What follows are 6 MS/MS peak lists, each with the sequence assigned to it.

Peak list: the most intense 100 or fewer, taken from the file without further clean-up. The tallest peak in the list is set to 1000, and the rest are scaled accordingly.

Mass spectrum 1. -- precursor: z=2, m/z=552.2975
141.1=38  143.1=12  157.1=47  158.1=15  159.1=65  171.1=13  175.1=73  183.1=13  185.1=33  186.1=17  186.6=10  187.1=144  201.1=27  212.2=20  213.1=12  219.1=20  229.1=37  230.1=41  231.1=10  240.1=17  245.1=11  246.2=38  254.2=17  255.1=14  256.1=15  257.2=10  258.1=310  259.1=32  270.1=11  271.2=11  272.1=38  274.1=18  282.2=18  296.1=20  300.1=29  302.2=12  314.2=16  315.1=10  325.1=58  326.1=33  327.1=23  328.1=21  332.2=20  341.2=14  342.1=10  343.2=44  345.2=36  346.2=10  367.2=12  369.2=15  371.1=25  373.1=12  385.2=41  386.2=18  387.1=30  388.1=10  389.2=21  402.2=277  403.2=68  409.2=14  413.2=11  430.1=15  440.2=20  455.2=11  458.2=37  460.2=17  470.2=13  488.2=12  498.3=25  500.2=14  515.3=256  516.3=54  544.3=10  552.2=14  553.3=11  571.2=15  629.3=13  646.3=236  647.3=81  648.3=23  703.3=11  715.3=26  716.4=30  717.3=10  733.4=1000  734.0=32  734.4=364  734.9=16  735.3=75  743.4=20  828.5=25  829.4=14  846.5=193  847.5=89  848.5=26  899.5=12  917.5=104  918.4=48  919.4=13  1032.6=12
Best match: ADALSMIGVAR
Match confidence: 0.99
Molecular formula: C46H82N14O15S
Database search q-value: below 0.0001
Order not fixed by the main ion series: A1-D2
Ions assigned: 175.1 [y1], 246.2 [y2], 345.2 [y3], 402.2 [y4], 515.3 [y5], 646.3 [y6], 733.4 [y7], 846.5 [y8], 917.5 [y9], 187.1 [b2], 258.1 [b3], 371.1 [b4], 458.2 [b5], 157.1 [y1-H2O], 229.1 [y2-NH3], 385.2 [y4-NH3], 498.3 [y5-NH3], 715.3 [y7-H2O], 716.4 [y7-NH3], 828.5 [y8-H2O], 440.2 [b5-H2O], 159.1 [a2], 230.1 [a3], 343.2 [a4], 403.2 [y4 M+1], 516.3 [y5 M+1], 647.3 [y6 M+1], 717.3 [y7-NH3 M+1], 847.5 [y8 M+1], 918.4 [y9 M+1]

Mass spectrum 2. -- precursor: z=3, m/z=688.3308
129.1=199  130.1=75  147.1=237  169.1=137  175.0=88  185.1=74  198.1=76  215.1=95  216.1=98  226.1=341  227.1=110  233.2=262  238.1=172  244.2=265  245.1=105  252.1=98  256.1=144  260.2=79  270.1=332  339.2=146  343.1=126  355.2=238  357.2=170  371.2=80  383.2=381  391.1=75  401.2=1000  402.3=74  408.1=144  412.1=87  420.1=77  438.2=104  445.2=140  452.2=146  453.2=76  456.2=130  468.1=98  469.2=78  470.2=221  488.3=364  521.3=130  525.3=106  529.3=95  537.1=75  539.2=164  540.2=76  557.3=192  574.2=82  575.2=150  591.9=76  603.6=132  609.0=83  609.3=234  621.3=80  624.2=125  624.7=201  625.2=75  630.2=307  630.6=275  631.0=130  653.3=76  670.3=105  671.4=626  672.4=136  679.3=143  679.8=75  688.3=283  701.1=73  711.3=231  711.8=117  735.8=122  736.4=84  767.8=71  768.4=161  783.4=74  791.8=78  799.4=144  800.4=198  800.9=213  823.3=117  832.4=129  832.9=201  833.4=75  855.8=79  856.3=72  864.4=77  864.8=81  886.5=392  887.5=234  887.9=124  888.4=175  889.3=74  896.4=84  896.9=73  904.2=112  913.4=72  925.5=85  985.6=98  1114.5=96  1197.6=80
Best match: SSPQELC(cam)M(ox)EVSKPEGQIK
Match confidence: 0.99
Molecular formula: C85H143N23O32S2
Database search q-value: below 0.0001
Order not fixed by the main ion series: C7-M8, G15-Q16
Ions assigned: 147.1 [y1], 260.2 [y2], 445.2 [y4], 574.2 [y5], 671.4 [y6], 799.4 [y7], 886.5 [y8], 985.6 [y9], 1114.5 [y10], 711.3 [y12²⁺], 768.4 [y13²⁺], 832.9 [y14²⁺], 896.4 [y15²⁺], 630.2 [y16³⁺], 175.0 [b2], 529.3 [b5], 129.1 [y1-H2O], 371.2 [y3-NH3], 653.3 [y6-H2O], 383.2 [b4-NH3], 244.2 [a3], 672.4 [y6 M+1], 887.5 [y8 M+1]

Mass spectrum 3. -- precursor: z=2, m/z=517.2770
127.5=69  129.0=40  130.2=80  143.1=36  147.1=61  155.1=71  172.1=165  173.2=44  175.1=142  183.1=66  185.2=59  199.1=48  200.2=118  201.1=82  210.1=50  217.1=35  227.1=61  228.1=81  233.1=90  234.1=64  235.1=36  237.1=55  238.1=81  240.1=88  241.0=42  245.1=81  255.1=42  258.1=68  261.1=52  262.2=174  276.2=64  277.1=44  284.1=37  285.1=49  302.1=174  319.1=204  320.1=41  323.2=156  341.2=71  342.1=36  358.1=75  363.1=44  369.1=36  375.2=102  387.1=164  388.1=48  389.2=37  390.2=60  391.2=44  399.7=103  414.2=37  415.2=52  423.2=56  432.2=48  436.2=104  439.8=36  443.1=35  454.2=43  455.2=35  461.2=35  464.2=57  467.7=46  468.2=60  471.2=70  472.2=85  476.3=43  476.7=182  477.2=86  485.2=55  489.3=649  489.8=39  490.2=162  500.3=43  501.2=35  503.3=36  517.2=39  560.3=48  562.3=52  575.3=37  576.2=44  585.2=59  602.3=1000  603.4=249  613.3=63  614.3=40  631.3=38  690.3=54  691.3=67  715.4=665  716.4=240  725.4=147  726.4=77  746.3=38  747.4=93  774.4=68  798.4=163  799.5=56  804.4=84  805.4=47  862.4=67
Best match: GNM(ox)LINLSR
Match confidence: 0.99
Molecular formula: C42H76N14O14S
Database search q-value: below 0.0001
Order not fixed by the main ion series: G1-N2
Ions assigned: 175.1 [y1], 262.2 [y2], 375.2 [y3], 489.3 [y4], 602.3 [y5], 715.4 [y6], 862.4 [y7], 172.1 [b2], 319.1 [b3], 432.2 [b4], 471.2 [y4-H2O], 472.2 [y4-NH3], 155.1 [b2-NH3], 414.2 [b4-H2O], 415.2 [b4-NH3], 245.1 [y2-NH3 or y4²⁺], 302.1 [b3-NH3 or y5²⁺], 603.4 [y5 M+1], 716.4 [y6 M+1]

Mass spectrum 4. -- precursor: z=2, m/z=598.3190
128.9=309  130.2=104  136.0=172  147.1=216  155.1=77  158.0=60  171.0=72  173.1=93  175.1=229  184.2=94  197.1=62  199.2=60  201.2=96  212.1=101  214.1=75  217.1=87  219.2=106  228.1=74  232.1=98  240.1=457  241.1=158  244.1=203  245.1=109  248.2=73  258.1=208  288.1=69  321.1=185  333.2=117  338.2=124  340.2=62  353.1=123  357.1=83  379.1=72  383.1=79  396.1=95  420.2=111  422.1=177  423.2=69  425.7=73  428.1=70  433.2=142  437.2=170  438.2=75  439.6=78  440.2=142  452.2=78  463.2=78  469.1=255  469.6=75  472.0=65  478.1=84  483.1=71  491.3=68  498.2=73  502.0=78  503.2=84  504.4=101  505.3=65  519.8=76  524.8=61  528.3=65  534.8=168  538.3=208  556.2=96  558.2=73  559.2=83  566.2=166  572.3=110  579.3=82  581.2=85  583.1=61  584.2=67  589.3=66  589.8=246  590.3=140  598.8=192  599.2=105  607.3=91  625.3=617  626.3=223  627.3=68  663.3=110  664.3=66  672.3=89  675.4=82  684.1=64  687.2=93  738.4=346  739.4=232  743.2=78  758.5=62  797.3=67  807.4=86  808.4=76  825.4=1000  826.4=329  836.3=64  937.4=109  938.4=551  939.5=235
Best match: EQISLSTVYR
Match confidence: 0.99
Molecular formula: C52H86N14O18
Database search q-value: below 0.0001
Order not fixed by the main ion series: E1-Q2
Ions assigned: 175.1 [y1], 338.2 [y2], 437.2 [y3], 538.3 [y4], 625.3 [y5], 738.4 [y6], 825.4 [y7], 938.4 [y8], 258.1 [b2], 158.0 [y1-NH3], 321.1 [y2-NH3], 420.2 [y3-NH3], 607.3 [y5-H2O], 807.4 [y7-H2O], 240.1 [b2-H2O], 353.1 [b3-H2O], 440.2 [b4-H2O], 589.3 [parent-H2O²⁺], 136.0 [imm. Y], 626.3 [y5 M+1], 826.4 [y7 M+1], 939.5 [y8 M+1]

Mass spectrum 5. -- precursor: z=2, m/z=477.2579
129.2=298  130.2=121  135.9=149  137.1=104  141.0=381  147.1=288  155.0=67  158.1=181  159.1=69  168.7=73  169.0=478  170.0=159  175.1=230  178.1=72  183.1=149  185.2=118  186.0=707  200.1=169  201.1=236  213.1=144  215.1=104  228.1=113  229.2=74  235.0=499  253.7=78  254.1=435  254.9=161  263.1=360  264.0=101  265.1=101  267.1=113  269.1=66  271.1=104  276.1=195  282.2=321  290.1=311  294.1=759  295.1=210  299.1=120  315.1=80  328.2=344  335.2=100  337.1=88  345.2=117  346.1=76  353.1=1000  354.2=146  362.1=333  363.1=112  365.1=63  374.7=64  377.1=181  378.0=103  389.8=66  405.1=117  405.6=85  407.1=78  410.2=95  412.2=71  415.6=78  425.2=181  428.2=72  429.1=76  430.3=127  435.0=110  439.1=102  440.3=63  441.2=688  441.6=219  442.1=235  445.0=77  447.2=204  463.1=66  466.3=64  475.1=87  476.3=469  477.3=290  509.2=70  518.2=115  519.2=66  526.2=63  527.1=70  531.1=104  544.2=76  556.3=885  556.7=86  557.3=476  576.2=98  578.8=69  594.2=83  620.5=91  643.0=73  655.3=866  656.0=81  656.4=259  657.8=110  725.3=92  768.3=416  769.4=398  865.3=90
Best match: ANLVDFFK
Match confidence: 0.99
Molecular formula: C46H68N10O12
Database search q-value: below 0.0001
Order not fixed by the main ion series: A1-N2
Ions assigned: 147.1 [y1], 294.1 [y2], 441.2 [y3], 556.3 [y4], 655.3 [y5], 328.2 [y5²⁺], 768.3 [y6], 186.0 [b2], 299.1 [b3], 276.1 [y2-H2O], 169.0 [b2-NH3], 282.2 [b3-NH3], 158.1 [a2], 271.1 [a3]

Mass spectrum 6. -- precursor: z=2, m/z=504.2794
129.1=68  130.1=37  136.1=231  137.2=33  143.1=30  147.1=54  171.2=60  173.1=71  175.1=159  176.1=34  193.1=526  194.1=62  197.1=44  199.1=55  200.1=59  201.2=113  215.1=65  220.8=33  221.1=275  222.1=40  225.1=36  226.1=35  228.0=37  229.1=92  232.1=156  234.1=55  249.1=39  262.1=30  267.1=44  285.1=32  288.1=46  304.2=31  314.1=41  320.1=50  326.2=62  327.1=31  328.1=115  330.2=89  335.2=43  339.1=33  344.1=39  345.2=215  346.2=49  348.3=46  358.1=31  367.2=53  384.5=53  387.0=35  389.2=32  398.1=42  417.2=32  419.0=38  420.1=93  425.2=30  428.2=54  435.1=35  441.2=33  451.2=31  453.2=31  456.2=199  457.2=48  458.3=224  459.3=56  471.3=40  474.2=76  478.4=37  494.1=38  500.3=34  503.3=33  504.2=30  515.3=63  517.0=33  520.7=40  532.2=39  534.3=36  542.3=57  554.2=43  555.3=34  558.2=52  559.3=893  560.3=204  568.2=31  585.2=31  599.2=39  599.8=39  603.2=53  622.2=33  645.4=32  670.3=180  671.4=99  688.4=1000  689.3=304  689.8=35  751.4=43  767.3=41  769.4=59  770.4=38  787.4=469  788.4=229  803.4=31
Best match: GYVETILGR
Match confidence: 0.99
Molecular formula: C45H74N12O14
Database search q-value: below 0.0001
Order not fixed by the main ion series: G1-Y2
Ions assigned: 175.1 [y1], 232.1 [y2], 345.2 [y3], 458.3 [y4], 559.3 [y5], 688.4 [y6], 787.4 [y7], 221.1 [b2], 320.1 [b3], 215.1 [y2-NH3], 328.1 [y3-NH3], 542.3 [y5-NH3], 670.3 [y6-H2O], 769.4 [y7-H2O], 532.2 [b5-H2O], 193.1 [a2], 136.1 [imm. Y], 459.3 [y4 M+1], 560.3 [y5 M+1], 671.4 [y6-H2O M+1], 689.3 [y6 M+1], 788.4 [y7 M+1]

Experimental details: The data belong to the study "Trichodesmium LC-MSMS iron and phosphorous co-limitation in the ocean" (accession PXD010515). Sample origin: Trichodesmium erythraeum IMS101. Sample conditions: strain: IMS101. Proteins were subjected to digestion with trypsin. The peptides were measured on Orbitrap Fusion. Fragment tolerance: 0.5 m/z.